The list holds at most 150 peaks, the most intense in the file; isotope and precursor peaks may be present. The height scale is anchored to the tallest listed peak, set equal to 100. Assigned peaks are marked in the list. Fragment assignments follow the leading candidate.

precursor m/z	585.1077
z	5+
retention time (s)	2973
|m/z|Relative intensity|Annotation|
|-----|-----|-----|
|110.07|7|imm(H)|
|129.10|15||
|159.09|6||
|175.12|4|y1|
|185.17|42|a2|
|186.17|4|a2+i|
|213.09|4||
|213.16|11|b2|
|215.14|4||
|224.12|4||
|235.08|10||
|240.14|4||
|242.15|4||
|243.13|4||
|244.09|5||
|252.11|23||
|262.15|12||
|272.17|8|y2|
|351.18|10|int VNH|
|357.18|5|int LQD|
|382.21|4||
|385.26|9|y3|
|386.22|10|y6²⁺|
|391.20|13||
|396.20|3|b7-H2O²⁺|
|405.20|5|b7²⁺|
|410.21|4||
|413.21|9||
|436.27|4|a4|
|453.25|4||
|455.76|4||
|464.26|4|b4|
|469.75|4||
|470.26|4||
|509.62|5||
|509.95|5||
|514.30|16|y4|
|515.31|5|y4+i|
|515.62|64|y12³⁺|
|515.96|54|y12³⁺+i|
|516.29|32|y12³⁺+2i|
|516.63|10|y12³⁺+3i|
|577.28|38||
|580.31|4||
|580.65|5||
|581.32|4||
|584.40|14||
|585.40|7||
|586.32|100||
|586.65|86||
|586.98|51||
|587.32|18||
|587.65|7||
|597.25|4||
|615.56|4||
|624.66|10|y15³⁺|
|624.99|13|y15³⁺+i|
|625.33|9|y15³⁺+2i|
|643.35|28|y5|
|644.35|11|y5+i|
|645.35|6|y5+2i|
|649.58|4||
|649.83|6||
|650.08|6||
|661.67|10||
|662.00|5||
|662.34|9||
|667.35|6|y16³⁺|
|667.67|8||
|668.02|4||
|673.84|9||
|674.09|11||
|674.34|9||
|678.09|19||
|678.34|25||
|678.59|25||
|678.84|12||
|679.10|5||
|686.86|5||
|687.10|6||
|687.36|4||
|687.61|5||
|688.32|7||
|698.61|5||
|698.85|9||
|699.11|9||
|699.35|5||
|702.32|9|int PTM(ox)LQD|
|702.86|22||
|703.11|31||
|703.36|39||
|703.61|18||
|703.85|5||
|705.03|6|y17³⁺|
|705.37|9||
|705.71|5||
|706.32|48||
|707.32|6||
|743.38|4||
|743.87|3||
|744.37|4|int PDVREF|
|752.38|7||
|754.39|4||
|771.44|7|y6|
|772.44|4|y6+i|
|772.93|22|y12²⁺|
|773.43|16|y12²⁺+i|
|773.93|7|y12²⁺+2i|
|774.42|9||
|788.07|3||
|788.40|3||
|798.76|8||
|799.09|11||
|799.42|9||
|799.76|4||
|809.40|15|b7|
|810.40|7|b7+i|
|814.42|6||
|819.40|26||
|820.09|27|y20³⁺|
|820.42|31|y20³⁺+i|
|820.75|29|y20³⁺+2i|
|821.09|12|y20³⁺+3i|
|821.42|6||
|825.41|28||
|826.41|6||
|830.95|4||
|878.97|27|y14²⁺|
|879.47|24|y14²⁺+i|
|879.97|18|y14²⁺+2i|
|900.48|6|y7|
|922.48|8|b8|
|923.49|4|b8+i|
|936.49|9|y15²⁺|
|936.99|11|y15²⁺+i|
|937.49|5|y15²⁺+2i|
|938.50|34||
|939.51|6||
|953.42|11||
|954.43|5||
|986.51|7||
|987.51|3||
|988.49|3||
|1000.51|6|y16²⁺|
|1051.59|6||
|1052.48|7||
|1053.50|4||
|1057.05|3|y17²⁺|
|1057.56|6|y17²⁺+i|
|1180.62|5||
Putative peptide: IVNHPTM(ox)LQDPDVREFLEKEELPR 0.99
Error: +9.2 ppm
Protein match: Sorting nexin-1 (SNX1, Q13596)
Protein positions: 249-272
Order taken from the database: I1-V2, N3-H4, P5-M7, P11-D12, V13-L17

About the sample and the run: Origin (species): Homo sapiens. Cleavage enzyme: trypsin. Fragmentation was carried out by HCD.